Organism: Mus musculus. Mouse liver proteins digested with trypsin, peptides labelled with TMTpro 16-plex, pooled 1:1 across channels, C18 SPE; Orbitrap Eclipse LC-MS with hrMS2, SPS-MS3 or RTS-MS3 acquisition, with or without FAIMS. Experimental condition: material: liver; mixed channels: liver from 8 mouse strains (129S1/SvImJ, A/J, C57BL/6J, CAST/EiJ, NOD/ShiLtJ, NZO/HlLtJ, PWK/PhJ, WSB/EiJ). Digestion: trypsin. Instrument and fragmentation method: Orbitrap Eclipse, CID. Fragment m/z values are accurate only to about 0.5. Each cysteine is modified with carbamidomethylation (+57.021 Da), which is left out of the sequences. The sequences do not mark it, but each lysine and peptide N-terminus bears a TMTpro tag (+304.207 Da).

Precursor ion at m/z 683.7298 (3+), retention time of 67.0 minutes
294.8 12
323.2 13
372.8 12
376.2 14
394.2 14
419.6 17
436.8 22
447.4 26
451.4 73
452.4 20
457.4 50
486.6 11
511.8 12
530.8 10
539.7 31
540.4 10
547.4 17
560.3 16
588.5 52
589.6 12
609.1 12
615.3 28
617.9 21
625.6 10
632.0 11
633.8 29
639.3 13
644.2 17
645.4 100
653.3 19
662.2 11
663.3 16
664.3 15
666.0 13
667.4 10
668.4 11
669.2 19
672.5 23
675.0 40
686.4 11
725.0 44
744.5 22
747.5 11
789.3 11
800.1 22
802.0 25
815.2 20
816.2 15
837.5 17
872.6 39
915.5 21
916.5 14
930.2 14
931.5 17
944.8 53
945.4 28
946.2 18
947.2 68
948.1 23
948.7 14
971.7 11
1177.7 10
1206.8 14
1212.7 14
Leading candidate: AAPAATSGFVGAVGHK [0.99]
PTMs: only the fixed ones; Elemental formula: C80[13C]14H151N21[15N]4O25; Calculated monoisotopic mass: 2048.1664 Da; Mass error: +0.6 ppm; Cleavages seen: 13 of 15; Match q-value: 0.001; Source protein: Peroxisomal multifunctional enzyme type 2 (Hsd17b4, P51660); Location: 315-330; Taxon: Mus musculus; Measured neutral mass: 2048.168 Da; Cleavage: one end was not made by the enzyme; Order not shown by the fragments: P3-A4, S7-G8
Peaks accounted for:
294.8 y2²⁺
323.2 y3²⁺
372.8 y4²⁺
376.2 b1
436.8 y6²⁺
447.4 b2
451.4 y1
452.4 y1 M+1
457.4 b8-H2O²⁺
486.6 y7²⁺
539.7 b9²⁺
588.5 y2 or y9²⁺
609.1 b11-H2O²⁺
615.3 b4
617.9 b11²⁺
632.0 y10²⁺
645.4 y3
668.4 b5-H2O
686.4 b5
744.5 y4
800.1 b15²⁺
802.0 y14²⁺
837.5 y15²⁺
872.6 y6
931.5 b8
971.7 y7
1177.7 b10